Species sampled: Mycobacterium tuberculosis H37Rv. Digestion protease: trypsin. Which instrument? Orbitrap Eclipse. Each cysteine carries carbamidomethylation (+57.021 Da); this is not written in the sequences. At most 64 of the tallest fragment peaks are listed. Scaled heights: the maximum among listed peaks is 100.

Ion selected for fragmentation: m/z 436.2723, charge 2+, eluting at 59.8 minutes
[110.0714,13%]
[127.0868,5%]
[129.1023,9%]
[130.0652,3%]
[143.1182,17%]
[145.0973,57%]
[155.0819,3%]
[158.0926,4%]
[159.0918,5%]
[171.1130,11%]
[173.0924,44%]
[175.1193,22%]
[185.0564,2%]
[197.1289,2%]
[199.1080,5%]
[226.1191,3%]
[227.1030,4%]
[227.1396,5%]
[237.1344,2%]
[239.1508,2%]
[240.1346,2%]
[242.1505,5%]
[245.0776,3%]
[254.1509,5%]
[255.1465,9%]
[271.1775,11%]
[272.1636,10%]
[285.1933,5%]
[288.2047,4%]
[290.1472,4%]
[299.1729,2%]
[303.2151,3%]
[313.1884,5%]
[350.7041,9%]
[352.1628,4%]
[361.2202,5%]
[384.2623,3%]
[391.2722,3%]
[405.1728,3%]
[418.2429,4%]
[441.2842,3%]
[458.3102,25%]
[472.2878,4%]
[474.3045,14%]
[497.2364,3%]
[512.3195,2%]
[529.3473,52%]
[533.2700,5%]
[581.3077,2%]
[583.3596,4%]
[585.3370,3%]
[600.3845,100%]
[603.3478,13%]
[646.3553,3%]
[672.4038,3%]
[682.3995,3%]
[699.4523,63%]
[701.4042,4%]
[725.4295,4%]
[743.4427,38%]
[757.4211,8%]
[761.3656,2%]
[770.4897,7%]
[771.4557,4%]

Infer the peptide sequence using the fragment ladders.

Taking the precursor at m/z 436.2723 with its charge of 2+, we get a neutral mass of 870.530 Da.

y ions: C-terminus first, starting mass water plus a proton (19.018):
y1 175.1193: +156.1015 = R
y2 288.2047: +113.0854 = L/I
y4 458.3102: +170.1055 = a gap, perhaps A + V, or G + L/I
y5 529.3473: +71.0371 = A
y6 600.3845: +71.0372 = A
y7 699.4523: +99.0678 = V
y8 770.4897: +71.0374 = A
Interval from the last y ion to the full peptide (MH+): 101.05 = T

b ions: N-terminus first, starting mass one proton (1.007):
b2 173.0924: +172.0851 = a gap, perhaps A + T
b3 272.1636: +99.0712 = V

Reading, N- to C-terminus: TAVAA{170.1055}LR (unresolved stretches are given as masses). L is written for L/I.

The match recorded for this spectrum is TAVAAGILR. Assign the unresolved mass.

170.1055 = GI (calculated 170.106)
Calculated mass 870.529 Da; observed 870.530 Da.

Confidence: 99%
Explained peaks: 175.1193 = y1 | 288.2047 = y2 | 458.3102 = y4 | 529.3473 = y5 | 600.3845 = y6 | 699.4523 = y7 | 770.4897 = y8 | 173.0924 = b2 | 272.1636 = b3 | 158.0926 = y1-NH3 | 271.1775 = y2-NH3 | 384.2623 = y3-NH3 | 441.2842 = y4-NH3 | 512.3195 = y5-NH3 | 583.3596 = y6-NH3 | 155.0819 = b2-H2O | 254.1509 = b3-H2O | 145.0973 = a2 | 242.1505 = int. AVA | 299.1729 = int. VAAG | 313.1884 = int. AVAA
Probably co-isolated: LGPELSVR (2+), giving 171.1130 = b2 | 361.2202 = y3 | 474.3045 = y4 | 603.3478 = y5 | 757.4211 = y7